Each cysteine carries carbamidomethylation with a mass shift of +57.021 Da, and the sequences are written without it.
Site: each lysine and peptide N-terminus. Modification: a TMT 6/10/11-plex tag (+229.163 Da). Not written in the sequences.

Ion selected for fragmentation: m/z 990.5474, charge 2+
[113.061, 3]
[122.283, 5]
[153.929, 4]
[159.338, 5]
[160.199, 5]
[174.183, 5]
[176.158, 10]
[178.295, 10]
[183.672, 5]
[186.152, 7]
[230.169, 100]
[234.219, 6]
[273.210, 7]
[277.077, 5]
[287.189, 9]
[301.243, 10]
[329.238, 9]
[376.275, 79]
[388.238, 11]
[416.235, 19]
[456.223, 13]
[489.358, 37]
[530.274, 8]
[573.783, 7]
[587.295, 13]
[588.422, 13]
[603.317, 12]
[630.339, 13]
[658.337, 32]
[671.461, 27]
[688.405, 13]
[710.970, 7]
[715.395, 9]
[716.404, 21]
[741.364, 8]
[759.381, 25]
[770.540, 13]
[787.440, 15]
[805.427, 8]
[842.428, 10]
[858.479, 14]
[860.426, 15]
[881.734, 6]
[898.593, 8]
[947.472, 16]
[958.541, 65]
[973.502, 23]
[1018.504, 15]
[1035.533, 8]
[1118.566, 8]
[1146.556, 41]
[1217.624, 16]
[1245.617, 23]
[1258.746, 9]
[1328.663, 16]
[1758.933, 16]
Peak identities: 230.169 -> whole tag, 376.275 -> y1+, 958.541 -> p-CH4SO++, 1146.556 -> b11+, 489.358 -> y2+, 658.337 -> b6+, 671.461 -> y4-CH4SO+, 759.381 -> b7+, 1245.617 -> b12+, 416.235 -> b2+, 1328.663 -> b13-CH4SO+, 947.472 -> b9+, 1217.624 -> a12+, 860.426 -> b8+, 1018.504 -> b10+, 630.339 -> a6+, 587.295 -> b5+, 688.405 -> y11-H2O++, 588.422 -> y3+, 388.238 -> a2+, 842.428 -> b8-H2O+, 287.189 -> b1+, 1258.746 -> y10-CH4SO+, 530.274 -> b4+, 1118.566 -> a11+, 898.593 -> y6-CH4SO+, 741.364 -> b7-H2O+
First choice: GEGGGATTSAQVM(+15.99)VIK [firm]
Mods: oxidation on M13
Precursor mass error: +2.0 ppm
Matched intensity: 71%
Bonds covered: 14 of 15
Protein: Methyl-CpG-binding protein 2 (Mecp2, Q9Z2D6)
Protein positions: 234-249
Stretches of unproven order: none

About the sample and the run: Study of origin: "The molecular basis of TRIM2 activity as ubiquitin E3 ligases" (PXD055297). Species listed for the study: Homo sapiens and Mus musculus. The enzyme used for digestion was trypsin. Fragmentation technique: HCD.